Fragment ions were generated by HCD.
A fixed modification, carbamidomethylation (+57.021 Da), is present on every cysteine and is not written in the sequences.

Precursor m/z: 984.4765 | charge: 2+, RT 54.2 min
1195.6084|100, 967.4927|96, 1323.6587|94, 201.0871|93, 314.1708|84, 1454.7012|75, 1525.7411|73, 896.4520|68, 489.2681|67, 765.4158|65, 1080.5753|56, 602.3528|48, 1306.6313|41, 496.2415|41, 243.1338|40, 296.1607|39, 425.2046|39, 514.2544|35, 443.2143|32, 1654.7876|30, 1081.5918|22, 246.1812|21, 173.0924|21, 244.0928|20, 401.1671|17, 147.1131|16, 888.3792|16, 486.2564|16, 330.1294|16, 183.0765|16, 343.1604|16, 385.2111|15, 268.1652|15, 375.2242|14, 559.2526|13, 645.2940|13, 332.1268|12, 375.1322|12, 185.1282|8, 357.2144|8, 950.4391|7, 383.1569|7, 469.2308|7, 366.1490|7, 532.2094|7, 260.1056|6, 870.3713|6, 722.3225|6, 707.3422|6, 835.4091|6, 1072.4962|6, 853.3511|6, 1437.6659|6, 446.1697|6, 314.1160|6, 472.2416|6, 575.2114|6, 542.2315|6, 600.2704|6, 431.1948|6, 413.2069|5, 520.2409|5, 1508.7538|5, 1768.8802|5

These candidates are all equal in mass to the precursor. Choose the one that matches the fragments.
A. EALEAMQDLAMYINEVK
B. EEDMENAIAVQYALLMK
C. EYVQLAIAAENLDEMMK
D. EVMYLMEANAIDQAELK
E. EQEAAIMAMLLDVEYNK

(A)

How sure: secure, 99%
Interpreted peaks: y1+ at 147.1131, a2+ at 173.0924, b2-H2O+ at 183.0765, AL internal at 185.1282, b2+ at 201.0871, LE internal at 243.1338, QD internal at 244.0928, y2+ at 246.1812, MQ internal at 260.1056, b3-H2O+ at 296.1607, EAM-H2O internal at 314.1160, b3+ at 314.1708, EAM internal at 332.1268, NEV internal at 343.1604, y3-H2O+ at 357.2144, AMY internal at 366.1490, MQD internal at 375.1322, y3+ at 375.2242, ALEA internal at 385.2111, b4-H2O+ at 425.2046, DLAM internal at 431.1948, b4+ at 443.2143, AMQD internal at 446.1697, y4-NH3+ at 472.2416, a5+ at 486.2564, y4+ at 489.2681, b5-H2O+ at 496.2415, b5+ at 514.2544, YINE internal at 520.2409, y5+ at 602.3528, b6+ at 645.2940, y6+ at 765.4158, b8-H2O+ at 870.3713, b8+ at 888.3792, y7+ at 896.4520, y8+ at 967.4927, b10+ at 1072.4962, y9+ at 1080.5753, y10+ at 1195.6084, y11-NH3+ at 1306.6313, y11+ at 1323.6587, y12-NH3+ at 1437.6659, y12+ at 1454.7012, y13+ at 1525.7411, y14+ at 1654.7876